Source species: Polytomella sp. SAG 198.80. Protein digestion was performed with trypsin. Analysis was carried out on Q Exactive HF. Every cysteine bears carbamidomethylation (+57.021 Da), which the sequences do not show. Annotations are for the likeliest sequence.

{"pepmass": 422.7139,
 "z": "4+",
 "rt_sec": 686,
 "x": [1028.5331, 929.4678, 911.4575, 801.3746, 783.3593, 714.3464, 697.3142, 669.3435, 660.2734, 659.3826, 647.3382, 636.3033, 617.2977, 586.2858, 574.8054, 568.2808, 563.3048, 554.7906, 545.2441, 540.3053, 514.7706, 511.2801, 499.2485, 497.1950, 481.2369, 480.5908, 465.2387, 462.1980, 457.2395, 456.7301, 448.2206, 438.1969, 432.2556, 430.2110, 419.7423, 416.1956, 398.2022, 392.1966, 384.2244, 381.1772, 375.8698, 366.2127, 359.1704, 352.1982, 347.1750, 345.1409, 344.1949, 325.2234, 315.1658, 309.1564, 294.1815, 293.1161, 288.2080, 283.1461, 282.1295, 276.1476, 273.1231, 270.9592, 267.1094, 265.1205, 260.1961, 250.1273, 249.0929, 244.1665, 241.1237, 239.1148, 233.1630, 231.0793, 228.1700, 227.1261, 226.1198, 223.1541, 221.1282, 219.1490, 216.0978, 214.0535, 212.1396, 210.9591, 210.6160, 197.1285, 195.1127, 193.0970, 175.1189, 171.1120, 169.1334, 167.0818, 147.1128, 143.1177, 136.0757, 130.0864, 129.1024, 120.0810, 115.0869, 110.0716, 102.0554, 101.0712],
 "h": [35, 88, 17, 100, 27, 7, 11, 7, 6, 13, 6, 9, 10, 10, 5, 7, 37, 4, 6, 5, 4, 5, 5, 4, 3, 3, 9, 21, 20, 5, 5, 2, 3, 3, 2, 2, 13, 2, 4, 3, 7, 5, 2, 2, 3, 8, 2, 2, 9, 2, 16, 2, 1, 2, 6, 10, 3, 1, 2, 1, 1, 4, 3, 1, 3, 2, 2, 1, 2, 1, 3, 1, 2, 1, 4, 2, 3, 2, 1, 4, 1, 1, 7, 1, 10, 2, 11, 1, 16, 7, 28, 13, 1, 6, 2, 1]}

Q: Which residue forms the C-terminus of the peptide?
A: Lysine (K)

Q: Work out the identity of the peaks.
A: 101.0712 is immonium Q, 102.0554 is immonium E, 120.0810 is immonium F, 129.1024 is y1-H2O, 130.0864 is y1-NH3, 136.0757 is immonium Y, 147.1128 is y1, 169.1334 is internal-PV-CO, 197.1285 is internal-PV, 216.0978 is b4-NH3++, 228.1700 is internal-VK, 231.0793 is b2-H2O, 249.0929 is b2, 273.1231 is b5-H2O++, 282.1295 is b5++, 294.1815 is y2, 315.1658 is internal-KAD, 325.2234 is internal-PVK, 344.1949 is internal-KSQ, 345.1409 is internal-SQE, 347.1750 is internal-M[+15.9949]KA, 359.1704 is b3-H2O, 375.8698 is y9+++, 384.2244 is b4-CH4SO, 430.2110 is b4-H2O, 448.2206 is b4, 456.7301 is y7-NH3++, 457.2395 is y3, 462.1980 is internal-M[+15.9949]KAD, 465.2387 is y7++, 480.5908 is y12+++, 499.2485 is b5-CH4SO, 514.7706 is y8++, 545.2441 is b5-H2O, 554.7906 is y9-NH3++, 563.3048 is y9++, 568.2808 is y4-H2O, 586.2858 is y4, 647.3382 is y11-H2O++, 697.3142 is y5-NH3, 714.3464 is y5, 783.3593 is y6-H2O, 801.3746 is y6, 911.4575 is y7-H2O, 929.4678 is y7, 1028.5331 is y8

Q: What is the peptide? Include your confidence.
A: TM[+15.9949]KADPVKSQEYFK - very strong